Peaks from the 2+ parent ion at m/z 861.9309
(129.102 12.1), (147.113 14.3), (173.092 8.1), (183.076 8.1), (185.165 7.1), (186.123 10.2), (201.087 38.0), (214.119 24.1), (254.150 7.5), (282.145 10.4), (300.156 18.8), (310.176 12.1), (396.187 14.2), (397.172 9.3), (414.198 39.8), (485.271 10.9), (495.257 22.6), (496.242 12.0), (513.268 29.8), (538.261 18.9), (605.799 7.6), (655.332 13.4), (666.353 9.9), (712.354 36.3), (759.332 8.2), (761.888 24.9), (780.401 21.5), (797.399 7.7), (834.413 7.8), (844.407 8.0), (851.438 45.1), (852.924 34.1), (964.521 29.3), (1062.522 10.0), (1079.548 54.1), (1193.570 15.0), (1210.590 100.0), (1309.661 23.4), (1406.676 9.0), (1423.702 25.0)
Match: EAVNVMDIANKNNYK
Probability: 0.99
Elemental formula: C73H119N21O25S; Precursor error: +3.8 ppm; Explained intensity: 96%; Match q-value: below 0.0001; Source protein: Biopolymer transport protein ExbD/TolR (Celly_2040, F0RDV1); Measured neutral mass: 1721.847 Da
Matched peaks:
(129.102 12.1) y1-H2O, (147.113 14.3) y1, (173.092 8.1) a2, (183.076 8.1) b2-H2O, (185.165 7.1) ?, (186.123 10.2) int. VN-CO, (201.087 38.0) b2, (214.119 24.1) int. VN, (254.150 7.5) ?, (282.145 10.4) b3-H2O, (300.156 18.8) b3, (310.176 12.1) y2, (396.187 14.2) b4-H2O, (397.172 9.3) b4-NH3, (414.198 39.8) b4, (485.271 10.9) a5, (495.257 22.6) b5-H2O, (496.242 12.0) b5-NH3, (513.268 29.8) b5, (538.261 18.9) y4, (605.799 7.6) y10^2, (655.332 13.4) y11^2, (666.353 9.9) y5, (712.354 36.3) y12^2, (759.332 8.2) b7, (761.888 24.9) y13^2, (780.401 21.5) y6, (797.399 7.7) ?, (834.413 7.8) y7-NH3, (844.407 8.0) ?, (851.438 45.1) y7, (852.924 34.1) parent-H2O^2, (964.521 29.3) y8, (1062.522 10.0) y9-NH3, (1079.548 54.1) y9, (1193.570 15.0) y10-NH3, (1210.590 100.0) y10, (1309.661 23.4) y11, (1406.676 9.0) y12-NH3, (1423.702 25.0) y12

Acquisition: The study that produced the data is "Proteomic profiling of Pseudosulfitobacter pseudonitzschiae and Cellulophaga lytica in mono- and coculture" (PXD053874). The study's record names Cellulophaga lytica and Pseudosulfitobacter pseudonitzschiae. Sample details: material: cells from agar colonies; medium: RMAR agar (1.2% agar). The protease used was trypsin. Measured on Orbitrap Exploris 480 (HCD).